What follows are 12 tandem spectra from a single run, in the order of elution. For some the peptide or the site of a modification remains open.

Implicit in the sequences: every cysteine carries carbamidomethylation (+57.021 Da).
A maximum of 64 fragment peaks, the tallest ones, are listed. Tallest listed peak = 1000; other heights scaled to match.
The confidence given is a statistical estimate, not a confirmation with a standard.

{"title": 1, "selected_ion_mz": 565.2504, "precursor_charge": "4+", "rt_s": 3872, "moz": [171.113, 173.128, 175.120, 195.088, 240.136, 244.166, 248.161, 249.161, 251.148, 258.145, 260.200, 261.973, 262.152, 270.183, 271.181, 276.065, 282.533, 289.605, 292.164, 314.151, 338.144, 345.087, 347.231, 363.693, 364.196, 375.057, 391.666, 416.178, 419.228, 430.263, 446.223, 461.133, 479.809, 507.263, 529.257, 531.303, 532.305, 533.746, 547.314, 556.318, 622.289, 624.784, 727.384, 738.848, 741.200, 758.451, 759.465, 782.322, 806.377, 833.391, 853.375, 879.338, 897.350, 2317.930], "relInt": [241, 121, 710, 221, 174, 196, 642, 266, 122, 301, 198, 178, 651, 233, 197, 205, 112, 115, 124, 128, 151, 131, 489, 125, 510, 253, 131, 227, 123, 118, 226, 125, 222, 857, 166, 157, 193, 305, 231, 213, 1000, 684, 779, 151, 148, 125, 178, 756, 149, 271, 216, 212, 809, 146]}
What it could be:
1. KTTDQCVKDN[+0.9840]GLDCDCSIK, probable
Chemical formula: C88H148N26O37S3; Mass error: +2.8 ppm; Share of listed intensity explained: 37%; Precursor neutral mass: 2256.972 Da; Stretches of unproven order: K1-D4, Q5-V7, K8-G11, I18-K19
Peaks accounted for: {"622.29": "y5", "507.26": "y4", "897.35": "y7", "782.32": "y6", "624.78": "b11²⁺", "347.23": "y3", "833.39": "b7", "416.18": "KDN[+0.9840]G internal", "446.22": "b4", "879.34": "y7-H2O", "260.20": "y2", "391.67": "y6²⁺"}

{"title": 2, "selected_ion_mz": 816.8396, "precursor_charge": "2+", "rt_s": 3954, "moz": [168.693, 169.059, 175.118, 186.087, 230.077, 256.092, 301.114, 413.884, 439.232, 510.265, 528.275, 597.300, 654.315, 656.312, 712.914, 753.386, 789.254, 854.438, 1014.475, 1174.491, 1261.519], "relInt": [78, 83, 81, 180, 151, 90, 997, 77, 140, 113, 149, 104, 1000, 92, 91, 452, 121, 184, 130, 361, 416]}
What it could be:
1. ANDASCCTVGSATYR, confident
Chemical formula: C63H101N21O26S2; Mass error: -1.3 ppm; Share of listed intensity explained: 86%; Precursor neutral mass: 1631.665 Da; Specificity: one end was not made by the enzyme; Stretches of unproven order: A1-N2, T13-Y14
Peaks accounted for: {"654.32": "y6", "301.11": "b3", "753.39": "y7", "1261.52": "y11", "1174.49": "y10", "854.44": "y8", "186.09": "b2", "230.08": "ND internal", "439.23": "y3", "1014.48": "y9", "510.27": "y4", "597.30": "y5", "169.06": "b2-NH3", "175.12": "y1"}

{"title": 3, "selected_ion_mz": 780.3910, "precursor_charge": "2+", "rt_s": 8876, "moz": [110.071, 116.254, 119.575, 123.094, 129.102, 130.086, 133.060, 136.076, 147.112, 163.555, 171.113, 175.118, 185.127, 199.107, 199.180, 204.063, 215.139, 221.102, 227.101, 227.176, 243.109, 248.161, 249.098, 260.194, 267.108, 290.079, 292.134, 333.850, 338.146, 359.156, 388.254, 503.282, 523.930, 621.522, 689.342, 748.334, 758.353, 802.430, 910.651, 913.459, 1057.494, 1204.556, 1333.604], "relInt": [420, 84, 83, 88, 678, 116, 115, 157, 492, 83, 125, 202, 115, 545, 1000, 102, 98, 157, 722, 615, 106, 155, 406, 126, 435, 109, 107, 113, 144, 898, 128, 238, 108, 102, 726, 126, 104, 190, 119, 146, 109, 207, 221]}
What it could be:
1. LLECNQLGEN[+0.9840]QIK, confident
Chemical formula: C65H110N18O24S; Mass error: +0.9 ppm; Share of listed intensity explained: 46%; Precursor neutral mass: 1558.767 Da; Stretches of unproven order: C4-Q6, G8-E9
Peaks accounted for: {"199.18": "a2", "689.34": "y6", "129.10": "y1-H2O", "227.18": "b2", "147.11": "y1", "503.28": "y4", "1333.60": "y11", "1204.56": "y10", "802.43": "y7", "913.46": "y8-NH3", "388.25": "y3", "260.19": "y2", "130.09": "y1-NH3", "1057.49": "b9", "758.35": "b6"}

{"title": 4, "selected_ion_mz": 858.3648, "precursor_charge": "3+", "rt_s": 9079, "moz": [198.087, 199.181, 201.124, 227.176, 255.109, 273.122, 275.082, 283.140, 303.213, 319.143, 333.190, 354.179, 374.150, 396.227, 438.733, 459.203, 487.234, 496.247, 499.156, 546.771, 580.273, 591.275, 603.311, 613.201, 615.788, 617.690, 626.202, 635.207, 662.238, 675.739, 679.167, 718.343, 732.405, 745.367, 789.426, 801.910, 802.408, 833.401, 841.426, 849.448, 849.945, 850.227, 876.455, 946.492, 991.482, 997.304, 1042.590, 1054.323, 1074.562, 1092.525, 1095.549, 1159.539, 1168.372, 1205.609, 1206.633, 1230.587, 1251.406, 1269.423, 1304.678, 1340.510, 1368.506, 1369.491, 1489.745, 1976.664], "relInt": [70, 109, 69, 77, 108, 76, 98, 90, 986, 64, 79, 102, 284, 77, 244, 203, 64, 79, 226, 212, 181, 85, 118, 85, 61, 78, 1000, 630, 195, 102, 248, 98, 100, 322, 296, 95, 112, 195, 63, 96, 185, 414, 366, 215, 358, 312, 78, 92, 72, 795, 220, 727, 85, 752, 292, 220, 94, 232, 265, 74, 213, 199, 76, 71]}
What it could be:
1. M[+15.9949]CNCD[-18.0106]GNFGNTVLTDSGSLNDKR, probable
Chemical formula: C101H161N33O40S3; Mass error: -0.6 ppm; Share of listed intensity explained: 49%; Precursor neutral mass: 2572.073 Da; Stretches of unproven order: M1-D5, G6-N7, S18-D21, K22-R23
Peaks accounted for: {"303.21": "y2", "1092.53": "y10", "1205.61": "y11", "850.23": "b7", "876.46": "y8", "991.48": "y9", "997.30": "b8", "789.43": "y7", "1304.68": "y12", "679.17": "b5", "438.73": "y8²⁺", "1269.42": "b11", "1368.51": "b12", "546.77": "y10²⁺", "603.31": "y11²⁺", "255.11": "GNT-H2O internal", "732.41": "y6", "275.08": "CN internal", "1251.41": "b11-H2O", "1054.32": "b9", "1168.37": "b10", "496.25": "y9²⁺", "273.12": "GNT internal", "201.12": "TV internal", "319.14": "GNF internal", "487.23": "y9-H2O²⁺"}

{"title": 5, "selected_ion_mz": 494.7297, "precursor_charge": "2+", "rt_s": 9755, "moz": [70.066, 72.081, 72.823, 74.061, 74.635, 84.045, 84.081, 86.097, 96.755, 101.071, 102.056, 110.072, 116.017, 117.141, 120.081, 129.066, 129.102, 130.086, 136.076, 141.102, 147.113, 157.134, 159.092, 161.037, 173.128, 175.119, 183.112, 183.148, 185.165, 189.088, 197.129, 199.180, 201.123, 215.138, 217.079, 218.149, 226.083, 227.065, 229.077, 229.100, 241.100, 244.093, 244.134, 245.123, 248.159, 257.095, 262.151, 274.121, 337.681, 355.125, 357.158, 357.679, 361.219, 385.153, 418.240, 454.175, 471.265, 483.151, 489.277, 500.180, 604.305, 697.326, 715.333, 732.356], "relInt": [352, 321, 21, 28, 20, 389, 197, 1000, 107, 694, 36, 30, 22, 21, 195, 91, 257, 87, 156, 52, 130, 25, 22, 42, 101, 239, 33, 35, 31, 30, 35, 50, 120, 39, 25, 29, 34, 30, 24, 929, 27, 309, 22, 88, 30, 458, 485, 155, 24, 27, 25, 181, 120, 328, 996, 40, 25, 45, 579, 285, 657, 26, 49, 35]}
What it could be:
1. CLQ[-17.0265]DAGVSR, likely
Precursor neutral mass: 987.445 Da
Peaks accounted for: {"86.10": "immonium L/I", "418.24": "y4", "101.07": "AG-CO internal", "604.31": "y6", "489.28": "y5", "262.15": "y2", "385.15": "b3", "72.08": "immonium V", "244.09": "DAG internal", "500.18": "b4", "175.12": "y1", "274.12": "b2", "361.22": "y3", "129.07": "AG internal", "245.12": "y2-NH3", "715.33": "y7", "483.15": "b4-NH3", "227.07": "Q[-17.0265]D internal", "355.13": "Q[-17.0265]DAG internal", "697.33": "y7-H2O", "357.16": "a3", "471.27": "y5-H2O"}

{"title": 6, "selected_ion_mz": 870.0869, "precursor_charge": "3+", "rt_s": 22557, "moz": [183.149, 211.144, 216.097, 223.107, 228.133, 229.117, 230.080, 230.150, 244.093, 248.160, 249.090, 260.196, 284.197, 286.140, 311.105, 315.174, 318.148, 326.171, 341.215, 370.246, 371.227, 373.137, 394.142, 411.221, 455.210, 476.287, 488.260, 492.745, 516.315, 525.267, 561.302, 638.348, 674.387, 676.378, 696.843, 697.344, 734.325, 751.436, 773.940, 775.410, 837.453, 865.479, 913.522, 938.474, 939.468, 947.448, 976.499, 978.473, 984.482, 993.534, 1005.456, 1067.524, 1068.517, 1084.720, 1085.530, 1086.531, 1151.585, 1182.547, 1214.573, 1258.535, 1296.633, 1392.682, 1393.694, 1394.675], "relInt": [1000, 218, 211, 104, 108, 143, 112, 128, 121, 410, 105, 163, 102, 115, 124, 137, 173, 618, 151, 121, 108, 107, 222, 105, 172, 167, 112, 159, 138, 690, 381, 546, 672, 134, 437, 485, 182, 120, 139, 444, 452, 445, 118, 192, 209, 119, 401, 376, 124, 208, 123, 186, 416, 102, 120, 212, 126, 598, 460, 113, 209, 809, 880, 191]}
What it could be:
1. KGFEVIYM[+15.9949]TEPIDEYCVQQLK isolated at M+2, confident
Chemical formula: C117H180N26O37S2; Share of listed intensity explained: 47%; Precursor neutral mass: 2607.239 Da (M+2 peak); Stretches of unproven order: K1-V5, P11-I12, C16-V17, L20-K21
Peaks accounted for: {"1393.69": "y11+i", "1392.68": "y11", "674.39": "b6", "326.17": "PID internal", "1182.55": "y9", "697.34": "y11²⁺+i", "1214.57": "b10", "837.45": "b7", "775.41": "y6", "696.84": "y11²⁺", "561.30": "b5", "1086.53": "b9+i", "938.47": "y7", "1067.52": "y8", "455.21": "EPID internal", "260.20": "y2", "492.75": "b8²⁺", "516.32": "y4", "984.48": "b8", "370.25": "y3-H2O", "1085.53": "b9", "371.23": "y3-NH3", "223.11": "b4-NH3²⁺"}

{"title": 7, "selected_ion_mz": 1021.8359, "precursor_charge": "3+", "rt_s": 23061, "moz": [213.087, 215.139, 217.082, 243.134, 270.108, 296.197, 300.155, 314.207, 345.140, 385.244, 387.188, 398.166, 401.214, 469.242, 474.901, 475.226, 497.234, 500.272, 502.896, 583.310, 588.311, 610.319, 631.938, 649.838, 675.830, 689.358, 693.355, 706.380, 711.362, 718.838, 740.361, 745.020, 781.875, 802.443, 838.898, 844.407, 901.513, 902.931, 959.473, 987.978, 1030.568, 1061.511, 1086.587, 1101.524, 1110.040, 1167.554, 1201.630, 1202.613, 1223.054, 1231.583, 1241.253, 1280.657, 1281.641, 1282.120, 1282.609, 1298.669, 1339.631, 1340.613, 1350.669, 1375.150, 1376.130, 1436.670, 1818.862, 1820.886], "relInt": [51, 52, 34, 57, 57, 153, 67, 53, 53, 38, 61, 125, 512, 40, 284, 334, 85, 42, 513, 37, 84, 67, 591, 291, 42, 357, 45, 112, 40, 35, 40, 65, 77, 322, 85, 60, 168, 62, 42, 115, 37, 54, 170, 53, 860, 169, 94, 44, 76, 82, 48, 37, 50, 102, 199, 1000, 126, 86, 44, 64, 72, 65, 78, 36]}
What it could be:
1. ISLADTQDPFGLQNPDIYESVSRDPER isolated at M+1, probable
Chemical formula: C132H204N36O48; Share of listed intensity explained: 35%; Precursor neutral mass: 3062.486 Da (M+1 peak); Stretches of unproven order: I1-L3, P15-D16, I17-D24, P25-R27
Peaks accounted for: {"1110.04": "y19²⁺", "401.21": "y3", "1167.55": "y20²⁺", "296.20": "b3-H2O", "1339.63": "y23²⁺", "987.98": "y17²⁺", "1282.12": "y22²⁺", "838.90": "y14²⁺", "1231.58": "y21²⁺", "781.88": "y13²⁺", "1223.05": "y21-NH3²⁺", "300.16": "LAD internal", "1375.15": "y24²⁺", "902.93": "y15²⁺", "387.19": "SLAD internal", "844.41": "b8", "1061.51": "y18²⁺", "1101.52": "y19-NH3²⁺", "314.21": "b3", "345.14": "DTQ internal", "1350.67": "y11", "500.27": "b5", "959.47": "y16²⁺", "675.83": "y11²⁺", "711.36": "b7-H2O", "385.24": "b4", "583.31": "b6-H2O"}

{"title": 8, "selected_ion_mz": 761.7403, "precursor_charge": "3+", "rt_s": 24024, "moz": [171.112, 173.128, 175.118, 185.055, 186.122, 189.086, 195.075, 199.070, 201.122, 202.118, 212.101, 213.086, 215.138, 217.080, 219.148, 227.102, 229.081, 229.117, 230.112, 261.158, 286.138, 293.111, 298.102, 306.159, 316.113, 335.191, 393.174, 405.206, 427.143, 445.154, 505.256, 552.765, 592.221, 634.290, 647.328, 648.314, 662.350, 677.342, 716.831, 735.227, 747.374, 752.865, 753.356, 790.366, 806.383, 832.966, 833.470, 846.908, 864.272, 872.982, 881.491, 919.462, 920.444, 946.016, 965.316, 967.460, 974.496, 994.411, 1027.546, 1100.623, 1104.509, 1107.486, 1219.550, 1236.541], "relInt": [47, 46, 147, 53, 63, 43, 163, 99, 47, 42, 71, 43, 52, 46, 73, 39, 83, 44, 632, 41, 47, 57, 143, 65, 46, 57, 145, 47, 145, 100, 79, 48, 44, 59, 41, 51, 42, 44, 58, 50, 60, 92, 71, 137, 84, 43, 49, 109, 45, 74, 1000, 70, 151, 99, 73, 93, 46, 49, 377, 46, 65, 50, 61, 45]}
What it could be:
1. IQSEQSVNDGVKHSLTISIAR isolated at M+1, unlikely
Precursor neutral mass: 2282.199 Da (M+1 peak)
Peaks accounted for: {"175.12": "y1"}

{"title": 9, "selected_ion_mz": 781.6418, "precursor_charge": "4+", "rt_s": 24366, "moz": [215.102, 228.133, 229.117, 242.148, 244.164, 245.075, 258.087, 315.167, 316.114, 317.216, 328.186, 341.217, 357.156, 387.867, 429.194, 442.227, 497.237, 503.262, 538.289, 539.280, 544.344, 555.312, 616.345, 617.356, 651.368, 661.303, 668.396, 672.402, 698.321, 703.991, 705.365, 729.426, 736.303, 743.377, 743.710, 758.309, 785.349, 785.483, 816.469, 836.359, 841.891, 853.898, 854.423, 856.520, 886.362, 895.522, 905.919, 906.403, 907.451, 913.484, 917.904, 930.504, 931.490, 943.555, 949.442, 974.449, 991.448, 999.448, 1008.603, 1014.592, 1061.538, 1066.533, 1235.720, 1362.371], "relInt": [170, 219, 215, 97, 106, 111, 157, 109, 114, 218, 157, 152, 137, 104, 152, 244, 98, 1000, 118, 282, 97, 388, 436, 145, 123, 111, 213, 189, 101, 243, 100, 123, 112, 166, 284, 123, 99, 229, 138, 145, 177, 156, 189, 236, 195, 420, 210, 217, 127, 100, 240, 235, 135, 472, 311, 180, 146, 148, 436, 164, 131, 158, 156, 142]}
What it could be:
1. VKDFCDALPKDCQEQILMNSILPCVK isolated at M+2, probable
Chemical formula: C134H221N35O42S4; Share of listed intensity explained: 27%; Precursor neutral mass: 3122.538 Da (M+2 peak); Stretches of unproven order: V1-A7, P9-Q15, P23-K26
Peaks accounted for: {"503.26": "y4", "616.35": "y5", "949.44": "b8", "917.90": "b15²⁺", "930.50": "y8", "974.45": "b16²⁺", "836.36": "b7", "816.47": "y7", "357.16": "PCV internal", "1061.54": "y9", "729.43": "y6", "758.31": "PKDCQE internal", "315.17": "NSI internal", "913.48": "y8-NH3"}

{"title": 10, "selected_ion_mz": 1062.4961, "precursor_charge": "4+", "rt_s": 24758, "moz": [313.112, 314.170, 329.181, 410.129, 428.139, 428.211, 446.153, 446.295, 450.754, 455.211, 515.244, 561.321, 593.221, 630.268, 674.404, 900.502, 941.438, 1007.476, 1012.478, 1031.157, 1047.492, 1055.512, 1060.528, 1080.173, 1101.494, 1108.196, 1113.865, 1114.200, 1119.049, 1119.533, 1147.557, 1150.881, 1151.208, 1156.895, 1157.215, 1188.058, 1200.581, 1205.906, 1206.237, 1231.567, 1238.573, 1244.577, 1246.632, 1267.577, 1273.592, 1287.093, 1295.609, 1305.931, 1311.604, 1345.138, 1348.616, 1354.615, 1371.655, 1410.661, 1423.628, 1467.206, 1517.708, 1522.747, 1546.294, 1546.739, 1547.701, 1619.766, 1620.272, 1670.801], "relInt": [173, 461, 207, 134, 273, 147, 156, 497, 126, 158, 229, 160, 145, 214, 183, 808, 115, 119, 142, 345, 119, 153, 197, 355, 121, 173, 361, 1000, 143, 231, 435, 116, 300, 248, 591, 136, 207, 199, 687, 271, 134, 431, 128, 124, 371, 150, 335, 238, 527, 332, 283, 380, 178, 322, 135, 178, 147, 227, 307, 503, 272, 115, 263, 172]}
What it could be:
1. ALENSDFETFGTLMVQSHESLRDDFEVSCPELDTVVK isolated at M+2, confident
Chemical formula: C183H282N46O66S2; Share of listed intensity explained: 57%; Precursor neutral mass: 4245.955 Da (M+2 peak); Stretches of unproven order: A1-E3, F7-E8, E19-D24, F25-E26, P30-E31, T34-K37
Peaks accounted for: {"1114.20": "y29³⁺+i", "900.50": "y8", "1206.24": "y31³⁺+i", "446.30": "y4", "314.17": "b3", "1147.56": "y10", "1113.87": "y29³⁺", "1080.17": "y28³⁺", "1031.16": "y27³⁺", "1295.61": "y22²⁺", "1345.14": "y23²⁺", "1410.66": "y24²⁺", "1231.57": "y21²⁺", "1620.27": "y28²⁺+i", "1119.53": "y19²⁺", "515.24": "b5", "1522.75": "y13", "630.27": "b6", "1205.91": "y31³⁺", "1060.53": "y9", "674.40": "y6", "1467.21": "y25²⁺", "561.32": "y5", "455.21": "PELD internal", "446.15": "ENSD internal", "1287.09": "y22-NH3²⁺", "1517.71": "y26²⁺", "428.21": "b4", "1188.06": "y20²⁺", "1238.57": "b22-NH3²⁺", "1246.63": "y11", "450.75": "y8²⁺", "1619.77": "y28²⁺"}

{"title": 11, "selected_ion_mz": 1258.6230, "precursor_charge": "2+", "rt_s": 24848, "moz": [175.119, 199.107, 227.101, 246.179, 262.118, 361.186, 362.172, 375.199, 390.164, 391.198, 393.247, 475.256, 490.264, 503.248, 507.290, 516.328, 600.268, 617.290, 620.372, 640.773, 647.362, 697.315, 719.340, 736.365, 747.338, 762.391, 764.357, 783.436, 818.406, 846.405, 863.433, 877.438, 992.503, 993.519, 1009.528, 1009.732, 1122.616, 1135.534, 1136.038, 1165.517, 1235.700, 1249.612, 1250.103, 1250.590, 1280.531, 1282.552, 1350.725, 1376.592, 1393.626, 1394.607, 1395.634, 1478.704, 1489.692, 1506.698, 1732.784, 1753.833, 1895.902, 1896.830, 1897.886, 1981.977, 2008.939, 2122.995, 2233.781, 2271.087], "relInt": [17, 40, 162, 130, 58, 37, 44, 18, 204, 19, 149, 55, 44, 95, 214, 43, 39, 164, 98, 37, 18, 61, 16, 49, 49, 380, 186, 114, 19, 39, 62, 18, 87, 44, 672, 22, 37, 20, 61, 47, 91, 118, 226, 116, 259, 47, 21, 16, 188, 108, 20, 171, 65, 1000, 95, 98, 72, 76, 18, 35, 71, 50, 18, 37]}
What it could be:
1. RVFIMDNCEDLIPEYLNFVK isolated at M+1, confident
Chemical formula: C114H175N27O33S2; Share of listed intensity explained: 85%; Precursor neutral mass: 2515.231 Da (M+1 peak); Stretches of unproven order: R1-I4, N7-E9, P13-E14, V19-K20
Peaks accounted for: {"1506.70": "b12", "1009.53": "y8", "762.39": "b6", "1280.53": "b10", "1250.10": "precursor-NH3²⁺+i", "507.29": "y4", "390.16": "PEY internal", "1393.63": "b11", "764.36": "PEYLNF internal", "1478.70": "a12", "617.29": "PEYLN internal", "227.10": "PE internal", "393.25": "y3", "246.18": "y2", "1249.61": "precursor-NH3²⁺", "783.44": "y6", "1753.83": "y14", "620.37": "y5", "1732.78": "b14", "503.25": "IPEY internal", "1235.70": "y10", "992.50": "y8-NH3", "2008.94": "b16", "1489.69": "b12-NH3", "697.32": "b11²⁺", "1136.04": "b18²⁺+i", "262.12": "NF internal", "2123.00": "b17", "1165.52": "b9", "490.26": "y4-NH3", "516.33": "b4", "199.11": "PE-CO internal", "361.19": "NFV internal", "1122.62": "y9", "640.77": "b10²⁺", "1350.73": "y11", "1135.53": "b18²⁺", "391.20": "YLN internal", "375.20": "LNF internal", "647.36": "b5", "1376.59": "b11-NH3"}

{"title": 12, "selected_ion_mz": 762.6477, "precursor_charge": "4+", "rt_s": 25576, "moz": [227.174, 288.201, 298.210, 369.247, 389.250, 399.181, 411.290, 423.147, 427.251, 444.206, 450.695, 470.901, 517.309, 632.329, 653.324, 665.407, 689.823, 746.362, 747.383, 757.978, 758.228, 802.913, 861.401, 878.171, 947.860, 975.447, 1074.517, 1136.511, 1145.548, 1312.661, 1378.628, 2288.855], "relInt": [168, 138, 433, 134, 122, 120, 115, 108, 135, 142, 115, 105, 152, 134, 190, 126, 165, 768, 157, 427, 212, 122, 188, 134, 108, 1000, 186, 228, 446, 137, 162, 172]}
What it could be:
1. LSENLTYDEAIELLALLAVNDNDQTLR isolated at M+1, probable
Chemical formula: C132H216N34O48; Share of listed intensity explained: 64%; Precursor neutral mass: 3046.562 Da (M+1 peak); Stretches of unproven order: L1-N4, L5-A10, I11-E12, L13-L17, L26-R27
Peaks accounted for: {"975.45": "y8", "746.36": "y6", "1145.55": "y10", "298.21": "LLA internal", "1136.51": "b10", "861.40": "y7", "1074.52": "y9", "227.17": "LL internal", "1378.63": "b12", "517.31": "y4", "444.21": "b4", "288.20": "y2", "427.25": "AIEL internal", "369.25": "ALLA internal", "632.33": "y5", "389.25": "y3"}

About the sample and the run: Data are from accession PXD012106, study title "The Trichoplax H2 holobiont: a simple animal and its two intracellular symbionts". The sample originates from Trichoplax sp. H2. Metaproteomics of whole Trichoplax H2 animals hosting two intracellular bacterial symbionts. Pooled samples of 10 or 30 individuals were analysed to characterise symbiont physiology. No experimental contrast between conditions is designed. The sample: material: whole animals. The enzyme used for digestion was trypsin. Precursors were fragmented using HCD; instrument: Q Exactive.